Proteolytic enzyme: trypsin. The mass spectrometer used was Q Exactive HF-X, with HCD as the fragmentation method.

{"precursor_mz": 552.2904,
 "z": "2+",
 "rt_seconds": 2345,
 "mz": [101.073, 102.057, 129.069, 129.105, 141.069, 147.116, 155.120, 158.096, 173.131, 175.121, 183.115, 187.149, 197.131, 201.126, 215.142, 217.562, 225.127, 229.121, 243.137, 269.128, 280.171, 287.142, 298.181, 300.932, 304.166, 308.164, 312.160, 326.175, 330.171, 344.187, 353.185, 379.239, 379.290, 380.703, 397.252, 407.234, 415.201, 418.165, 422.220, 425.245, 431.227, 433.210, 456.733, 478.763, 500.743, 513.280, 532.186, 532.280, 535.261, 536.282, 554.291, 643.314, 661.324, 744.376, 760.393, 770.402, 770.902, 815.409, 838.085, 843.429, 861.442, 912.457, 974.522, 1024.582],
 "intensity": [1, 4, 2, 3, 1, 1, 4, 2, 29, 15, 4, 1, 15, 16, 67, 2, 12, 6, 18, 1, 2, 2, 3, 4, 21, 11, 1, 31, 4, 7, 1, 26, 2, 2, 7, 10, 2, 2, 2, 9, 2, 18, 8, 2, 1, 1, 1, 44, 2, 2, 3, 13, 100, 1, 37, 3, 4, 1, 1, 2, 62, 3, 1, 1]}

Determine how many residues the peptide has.
It has 9 residues.

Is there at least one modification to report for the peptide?
Negative.

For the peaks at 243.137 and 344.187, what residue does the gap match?
Delta = 101.050; match: threonine (T) (residue mass 101.048).

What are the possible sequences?
ELTVEVEER (confidence 0.99)

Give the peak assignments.
  175.121 y1
  304.166 y2
  433.210 y3
  532.280 y4
  661.324 y5
  760.393 y6
  380.703 y6++
  861.442 y7
  431.227 y7++
  974.522 y8
  243.137 b2
  344.187 b3
  158.096 y1-NH3
  287.142 y2-NH3
  415.201 y3-H2O
  643.314 y5-H2O
  843.429 y7-H2O
  422.220 y7-H2O++
  478.763 y8-H2O++
  225.127 b2-H2O
  326.175 b3-H2O
  425.245 b4-H2O
  554.291 b5-H2O
  102.057 a1
  215.142 a2
  173.131 int. TV-CO
  183.115 int. TV-H2O
  201.126 int. TV
  229.121 int. VE
  312.160 int. TVE-H2O
  330.171 int. TVE

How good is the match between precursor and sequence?
Calculated m/z 552.2826 implies an error of +14.1 ppm.